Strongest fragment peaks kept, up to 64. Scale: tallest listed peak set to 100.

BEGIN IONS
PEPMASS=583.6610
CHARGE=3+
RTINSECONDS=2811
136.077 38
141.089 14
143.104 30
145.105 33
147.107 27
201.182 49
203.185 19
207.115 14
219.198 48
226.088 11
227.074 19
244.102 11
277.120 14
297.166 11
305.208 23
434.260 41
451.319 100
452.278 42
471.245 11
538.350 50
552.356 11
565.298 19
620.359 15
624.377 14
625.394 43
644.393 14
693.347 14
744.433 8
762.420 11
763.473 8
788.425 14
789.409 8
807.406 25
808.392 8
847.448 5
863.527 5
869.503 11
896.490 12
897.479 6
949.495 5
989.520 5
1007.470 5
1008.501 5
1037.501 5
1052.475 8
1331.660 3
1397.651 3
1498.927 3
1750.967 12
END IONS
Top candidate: (itraq8)-FPAFELDSSK(itraq8), 0.98
Elemental formula: C67[13C]14H125N17[15N]2O23
Theoretical neutral mass: 1747.9606 Da
Mass error: +0.3 ppm
Share of listed intensity explained: 31%
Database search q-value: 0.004
From protein: LanC-like protein 2 (LANCL2, Q9NS86)
Position in protein: 439-448
Order not shown by the fragments: P2-A3, F4-E5, L6-D7
Peaks accounted for:
m/z 451.319: y(1)
m/z 538.350: y(2)
m/z 625.394: y(3)
m/z 452.278: b(1)
m/z 565.298: y(7)^2
m/z 620.359: b(3)
m/z 896.490: b(5)

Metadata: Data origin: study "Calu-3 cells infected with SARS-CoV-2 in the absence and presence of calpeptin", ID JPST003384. Organism of origin: Homo sapiens. Recorded for this sample: strain: Calu-3; material: cells. Digest: trypsin. The experiment used TripleTOF 5600 as its mass spectrometer.